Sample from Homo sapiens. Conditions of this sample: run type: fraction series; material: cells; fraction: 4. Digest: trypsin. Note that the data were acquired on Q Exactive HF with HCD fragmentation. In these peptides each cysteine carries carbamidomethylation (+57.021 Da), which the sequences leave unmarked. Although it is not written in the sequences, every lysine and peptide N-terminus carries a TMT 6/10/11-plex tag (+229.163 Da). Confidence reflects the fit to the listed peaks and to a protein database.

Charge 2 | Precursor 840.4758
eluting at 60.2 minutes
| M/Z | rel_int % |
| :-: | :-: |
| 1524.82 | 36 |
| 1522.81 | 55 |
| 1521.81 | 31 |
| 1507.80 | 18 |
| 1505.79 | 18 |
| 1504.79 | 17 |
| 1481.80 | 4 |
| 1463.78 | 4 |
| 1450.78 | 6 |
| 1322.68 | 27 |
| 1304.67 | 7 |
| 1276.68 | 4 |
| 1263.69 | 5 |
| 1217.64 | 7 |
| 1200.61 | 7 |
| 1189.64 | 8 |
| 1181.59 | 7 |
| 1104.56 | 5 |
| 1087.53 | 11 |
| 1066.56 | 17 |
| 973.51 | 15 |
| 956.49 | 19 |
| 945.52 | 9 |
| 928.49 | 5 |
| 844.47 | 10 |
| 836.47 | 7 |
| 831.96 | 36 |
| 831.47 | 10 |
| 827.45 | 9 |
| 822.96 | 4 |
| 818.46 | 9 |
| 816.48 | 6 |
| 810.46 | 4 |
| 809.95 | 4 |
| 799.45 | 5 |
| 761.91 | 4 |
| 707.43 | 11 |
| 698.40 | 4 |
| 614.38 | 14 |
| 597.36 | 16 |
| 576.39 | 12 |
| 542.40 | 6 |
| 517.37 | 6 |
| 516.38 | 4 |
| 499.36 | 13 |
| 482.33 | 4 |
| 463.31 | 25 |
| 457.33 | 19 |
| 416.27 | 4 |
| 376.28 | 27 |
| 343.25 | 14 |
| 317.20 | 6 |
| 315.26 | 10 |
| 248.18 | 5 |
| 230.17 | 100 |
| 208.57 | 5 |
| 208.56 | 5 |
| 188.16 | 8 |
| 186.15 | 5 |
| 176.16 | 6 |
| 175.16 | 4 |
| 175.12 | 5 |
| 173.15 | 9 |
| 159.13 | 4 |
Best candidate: LRDTEEMLSK
Probability: 0.99
PTMs: only the fixed ones | Calculated monoisotopic mass: 1678.9330 Da | Share of listed intensity explained: 56% | Cleavages seen: 8 of 9 | Source protein: Charged multivesicular body protein 4b (CHMP4B, Q9H444) | Observed mass: 1678.937 Da
Peak labels:
230.17: tag ion
315.26: a1
343.25: b1
376.28: y1
463.31: y2
482.33: b2-NH3
499.36: b2
576.39: y3
597.36: b3-NH3
614.38: b3
698.40: b4-NH3
707.43: y4
816.48: a5
818.46: y5-H2O
827.45: b5-NH3
831.47: precursor-H2O++
831.96: precursor-NH3++
836.47: y5
844.47: b5
945.52: a6
956.49: b6-NH3
973.51: b6
1066.56: y7
1087.53: b7-NH3
1104.56: b7
1181.59: y8
1189.64: a8
1200.61: b8-NH3
1217.64: b8
1276.68: a9
1304.67: b9